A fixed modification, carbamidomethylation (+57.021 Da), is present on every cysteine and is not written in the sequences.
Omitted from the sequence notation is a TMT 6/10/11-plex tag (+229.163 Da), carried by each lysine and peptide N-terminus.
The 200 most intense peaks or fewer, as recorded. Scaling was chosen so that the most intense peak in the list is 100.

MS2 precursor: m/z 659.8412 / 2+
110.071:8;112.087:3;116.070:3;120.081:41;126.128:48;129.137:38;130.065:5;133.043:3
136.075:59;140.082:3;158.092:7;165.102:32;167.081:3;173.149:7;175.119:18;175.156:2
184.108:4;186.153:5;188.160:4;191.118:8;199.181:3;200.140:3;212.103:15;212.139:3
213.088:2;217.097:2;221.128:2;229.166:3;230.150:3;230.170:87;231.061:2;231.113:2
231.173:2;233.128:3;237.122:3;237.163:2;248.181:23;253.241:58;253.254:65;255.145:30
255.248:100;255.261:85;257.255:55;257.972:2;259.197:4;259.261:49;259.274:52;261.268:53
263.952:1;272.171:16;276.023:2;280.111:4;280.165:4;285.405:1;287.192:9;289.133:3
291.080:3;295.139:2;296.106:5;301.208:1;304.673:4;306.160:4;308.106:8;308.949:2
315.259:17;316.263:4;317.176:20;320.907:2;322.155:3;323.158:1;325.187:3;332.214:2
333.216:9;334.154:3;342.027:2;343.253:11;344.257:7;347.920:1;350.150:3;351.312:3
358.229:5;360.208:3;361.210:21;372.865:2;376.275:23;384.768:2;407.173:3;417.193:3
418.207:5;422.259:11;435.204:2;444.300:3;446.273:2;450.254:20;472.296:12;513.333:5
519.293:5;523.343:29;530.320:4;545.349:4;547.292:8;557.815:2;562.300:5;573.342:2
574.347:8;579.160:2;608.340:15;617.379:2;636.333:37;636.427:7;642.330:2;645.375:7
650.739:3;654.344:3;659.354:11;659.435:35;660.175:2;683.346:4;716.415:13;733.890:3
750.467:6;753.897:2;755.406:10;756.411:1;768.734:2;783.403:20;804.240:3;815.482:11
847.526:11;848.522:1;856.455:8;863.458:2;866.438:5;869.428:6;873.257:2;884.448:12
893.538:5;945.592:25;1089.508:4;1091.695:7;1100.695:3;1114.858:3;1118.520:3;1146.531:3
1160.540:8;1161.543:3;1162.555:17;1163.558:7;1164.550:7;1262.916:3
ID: GYWFTYPR
Confidence: confident
Modifications: only the fixed ones; Molecular formula: C63[13C]4H88N13[15N]O14; Matched intensity: 30%; Backbone bonds with an ion: 7 of 7; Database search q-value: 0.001; Taxon: Mytilus galloprovincialis; Neutral mass: 1317.668 Da
Peak annotations:
| m/z | ion |
|---|---|
| 112.087 | imm R-NH3 |
| 120.081 | imm F |
| 126.128 | tag reporter |
| 129.137 | tag reporter |
| 136.075 | imm Y |
| 158.092 | y1-NH3 |
| 175.119 | y1 |
| 230.170 | intact tag |
| 231.173 | intact tag 13C |
| 255.145 | y2-NH3 |
| 259.197 | a1 |
| 272.171 | y2 |
| 287.192 | b1 |
| 417.193 | int. WFT-H2O |
| 418.207 | y3-NH3 |
| 422.259 | a2 |
| 435.204 | int. WFT |
| 450.254 | b2 |
| 608.340 | a3 |
| 636.333 | b3 |
| 683.346 | y5 |
| 755.406 | a4 |
| 756.411 | a4 13C |
| 783.403 | b4 |
| 856.455 | a5 |
| 866.438 | b5-H2O |
| 869.428 | y6 |
| 884.448 | b5 |

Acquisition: The analysed material came from Mytilus galloprovincialis. Sample details: material: oocytes; multiplexed conditions: seawater control, DMSO 1.5 M, ethylene glycol 1.5 M, each cryoprotectant with flash freezing or monitored slow freezing; fraction: 7. For digestion, trypsin was used. These spectra were measured on LTQ Orbitrap Elite.